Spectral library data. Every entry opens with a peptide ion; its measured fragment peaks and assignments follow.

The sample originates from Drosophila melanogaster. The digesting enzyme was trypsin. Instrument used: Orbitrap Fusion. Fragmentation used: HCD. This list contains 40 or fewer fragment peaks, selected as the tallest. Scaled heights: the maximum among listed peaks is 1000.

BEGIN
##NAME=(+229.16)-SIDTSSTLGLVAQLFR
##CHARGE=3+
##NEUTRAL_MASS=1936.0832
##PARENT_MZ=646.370
120.081: 276 Imm-F,
136.076: 89,
169.134: 99,
175.119: 184 y1,
230.170: 205 cleaved tag,
305.161: 101 y2-NH3,
322.187: 163 y2,
358.195: 113,
376.276: 394,
386.729: 88,
430.286: 122 b2,
435.271: 101 y3,
443.229: 144,
452.234: 130,
485.774: 88,
491.303: 226,
492.769: 514,
541.295: 98,
545.313: 487 b3,
562.340: 312,
563.327: 186 y4,
590.830: 174,
628.350: 130 b4-H2O,
634.367: 742 y5,
640.364: 237 precursor-H2O+++,
713.898: 182,
715.381: 134 b5-H2O,
733.393: 291 b5,
733.435: 629 y6,
802.414: 358 b6-H2O,
820.425: 234 b6,
834.962: 107,
846.520: 203 y7,
885.452: 97,
903.462: 475 b7-H2O,
903.541: 1000 y8,
921.473: 355 b7,
957.006: 118,
1016.625: 159 y9,
1091.578: 376 b9
END
Probability correct: 99%

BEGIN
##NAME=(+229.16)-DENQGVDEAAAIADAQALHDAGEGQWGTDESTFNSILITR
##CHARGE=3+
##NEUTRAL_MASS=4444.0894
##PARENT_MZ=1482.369
175.118: 248 y1,
200.103: 160 int(AQ),
230.169: 219 cleaved tag,
245.076: 199 int(DE),
253.092: 417 int(HD),
276.166: 153 y2,
316.113: 144 int(DEA),
345.196: 445 b1,
389.249: 165 y3,
436.717: 220,
446.244: 152 a2,
474.238: 480 b2,
494.232: 158,
502.333: 339 y4,
510.192: 154,
558.752: 343,
588.281: 390 b3,
594.271: 552,
629.789: 461,
665.307: 312,
702.449: 175 y6,
716.338: 513 b4,
773.360: 615 b5,
816.491: 210 y7,
844.434: 230 a6,
872.428: 756 b6,
963.558: 147 y8,
987.455: 1000 b7,
1116.495: 532 b8,
1151.640: 351 y10,
1187.533: 461 b9,
1258.568: 570 b10,
1280.681: 569 y11,
1329.607: 762 b11,
1442.689: 285 b12,
1553.774: 260 y14,
1554.774: 323 y14 13C,
1628.754: 233 b14,
1629.759: 267 b14 13C,
1740.858: 256
END
Probability correct: 99%

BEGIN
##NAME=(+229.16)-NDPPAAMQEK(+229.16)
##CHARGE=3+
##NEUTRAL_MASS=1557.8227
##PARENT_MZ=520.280
133.061: 21,
149.074: 25,
175.090: 35,
175.119: 26,
230.170: 198 cleaved tag,
241.082: 27,
260.106: 34 int(MQ),
278.650: 56,
288.203: 41,
308.186: 100 y3-H2O++,
327.176: 113,
337.186: 25 int(PPAA),
344.213: 65 b1,
362.694: 37,
376.275: 417 y1,
387.255: 30,
458.237: 24,
459.239: 1000 b2,
468.312: 24,
487.307: 74 y2-H2O,
498.740: 21,
505.318: 465 y2,
556.292: 471 b3,
615.367: 40 y3-H2O,
616.349: 251 y3-NH3,
633.376: 322 y3,
653.345: 22 b4,
689.393: 21,
696.387: 97 a5,
724.382: 372 b5,
729.379: 24,
752.297: 21,
758.412: 27,
764.417: 102 y4,
767.424: 86 a6,
776.425: 39,
795.419: 367 b6,
835.454: 41 y5,
906.492: 21 y6,
926.460: 36 b7
END
Probability correct: 99%